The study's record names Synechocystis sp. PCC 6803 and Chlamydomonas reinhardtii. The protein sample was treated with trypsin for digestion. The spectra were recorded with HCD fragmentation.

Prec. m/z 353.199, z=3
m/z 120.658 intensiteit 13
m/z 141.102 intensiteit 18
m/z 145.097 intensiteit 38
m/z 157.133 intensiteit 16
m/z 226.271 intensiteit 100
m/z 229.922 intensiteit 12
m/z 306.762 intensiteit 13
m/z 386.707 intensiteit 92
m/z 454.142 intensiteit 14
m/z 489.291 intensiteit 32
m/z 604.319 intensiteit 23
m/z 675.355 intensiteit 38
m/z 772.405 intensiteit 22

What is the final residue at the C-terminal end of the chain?
Lysine, i.e. K.

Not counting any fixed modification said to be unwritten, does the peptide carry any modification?
No.

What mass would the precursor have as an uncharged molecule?
The value is 1056.575 Da, the product of (m/z − 1.00728) and 3.

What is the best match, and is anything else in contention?
TALPADWRK
Confidence: 99%

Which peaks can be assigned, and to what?
145.097 is a2, 386.707 is y6^2, 489.291 is y3, 604.319 is y4, 675.355 is y5, 772.405 is y6

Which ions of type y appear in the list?
y3, y4, y5 and y6.

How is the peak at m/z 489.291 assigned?
Peak at m/z 489.291, assigned y3: the last 3 residues (WRK), charge 1+.